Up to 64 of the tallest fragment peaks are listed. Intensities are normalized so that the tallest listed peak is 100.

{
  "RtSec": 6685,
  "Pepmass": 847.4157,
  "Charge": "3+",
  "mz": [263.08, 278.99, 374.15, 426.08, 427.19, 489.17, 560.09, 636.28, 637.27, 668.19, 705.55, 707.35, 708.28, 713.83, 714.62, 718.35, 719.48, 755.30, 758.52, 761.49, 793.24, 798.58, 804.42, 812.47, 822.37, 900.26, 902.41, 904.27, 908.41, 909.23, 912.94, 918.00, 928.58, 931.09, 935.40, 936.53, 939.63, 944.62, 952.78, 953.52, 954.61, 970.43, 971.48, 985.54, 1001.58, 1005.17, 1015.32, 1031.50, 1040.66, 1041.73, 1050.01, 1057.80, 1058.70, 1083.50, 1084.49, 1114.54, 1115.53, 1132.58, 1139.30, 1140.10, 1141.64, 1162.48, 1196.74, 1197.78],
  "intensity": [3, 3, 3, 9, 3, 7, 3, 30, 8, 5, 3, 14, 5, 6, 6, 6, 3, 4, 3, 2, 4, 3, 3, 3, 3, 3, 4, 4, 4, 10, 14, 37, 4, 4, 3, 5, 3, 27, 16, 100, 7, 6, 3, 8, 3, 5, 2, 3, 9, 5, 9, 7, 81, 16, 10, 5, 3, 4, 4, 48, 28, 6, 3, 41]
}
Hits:
1. GGDNDLIERIKNTPYFAPIYDE | 99%
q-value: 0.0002
Organism: Schizosaccharomyces pombe
Precursor neutral mass: 2539.225 Da
What each peak is: 263.08 is y2 +DE, 426.08 is y3 +Y, 636.28 is y5 +PI, 707.35 is y6 +A, 1114.54 is y9 +PYF, 928.58 is y15^2+, 970.43 is b9, 1083.50 is b10 +I, 713.83 is b13^2+ +KNT, 952.78 is b17^2+, 1001.58 is b18^2+ +P, 427.19 is y3 13C, 637.27 is y5 13C, 708.28 is y6 13C, 971.48 is b9 13C, 1084.49 is b10 13C, 1115.53 is y9 13C

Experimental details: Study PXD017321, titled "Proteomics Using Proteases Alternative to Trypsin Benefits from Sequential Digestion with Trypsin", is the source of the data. Taxon: Schizosaccharomyces pombe OY26. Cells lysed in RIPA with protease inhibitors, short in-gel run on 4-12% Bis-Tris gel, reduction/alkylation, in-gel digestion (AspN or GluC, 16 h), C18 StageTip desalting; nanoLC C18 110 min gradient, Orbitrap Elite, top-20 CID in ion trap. Conditions of this sample: strain: oy26; material: whole cell lysate; extract: in-gel digest with GluC. Proteolytic enzyme: Glu-C. Spectra from LTQ Orbitrap Elite, fragmentation method CID. The fragment scans are low resolution (about ±0.5 m/z).